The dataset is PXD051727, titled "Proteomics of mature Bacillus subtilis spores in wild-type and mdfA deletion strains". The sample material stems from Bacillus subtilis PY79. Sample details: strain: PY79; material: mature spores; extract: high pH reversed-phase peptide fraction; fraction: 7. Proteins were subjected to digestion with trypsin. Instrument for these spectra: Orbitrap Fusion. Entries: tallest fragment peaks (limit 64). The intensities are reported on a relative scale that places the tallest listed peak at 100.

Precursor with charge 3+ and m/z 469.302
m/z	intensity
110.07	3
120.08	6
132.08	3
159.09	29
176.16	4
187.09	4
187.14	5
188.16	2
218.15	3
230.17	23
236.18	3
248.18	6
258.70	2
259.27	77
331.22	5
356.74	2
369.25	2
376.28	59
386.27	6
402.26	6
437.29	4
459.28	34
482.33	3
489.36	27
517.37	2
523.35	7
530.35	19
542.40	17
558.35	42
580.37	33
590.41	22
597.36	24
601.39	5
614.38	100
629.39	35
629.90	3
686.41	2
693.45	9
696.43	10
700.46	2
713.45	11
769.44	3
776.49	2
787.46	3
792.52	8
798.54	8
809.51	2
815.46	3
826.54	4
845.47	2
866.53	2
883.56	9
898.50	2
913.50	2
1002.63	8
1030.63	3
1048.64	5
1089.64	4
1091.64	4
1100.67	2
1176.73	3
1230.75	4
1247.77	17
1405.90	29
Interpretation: (+229.16)-RLDVIGFK(+229.16) (99%)
PTMs: a TMT 6/10/11-plex tag on the N-terminus and a TMT 6/10/11-plex tag on K8
Bonds covered: 6 of 7
Protein's organism: Bacillus subtilis
Measured neutral mass: 1404.884 Da
Identified fragments: [(120.08, "Imm-F"), (230.17, "intact tag"), (376.28, "y_1"), (386.27, "b_1"), (482.33, "b_2-NH3"), (523.35, "y_2"), (580.37, "y_3"), (597.36, "b_3-NH3"), (614.38, "b_3"), (693.45, "y_4"), (696.43, "b_4-NH3"), (713.45, "b_4"), (792.52, "y_5"), (798.54, "a_5"), (809.51, "b_5-NH3"), (826.54, "b_5"), (866.53, "b_6-NH3"), (883.56, "b_6"), (1002.63, "a_7"), (1030.63, "b_7"), (1405.90, "p")]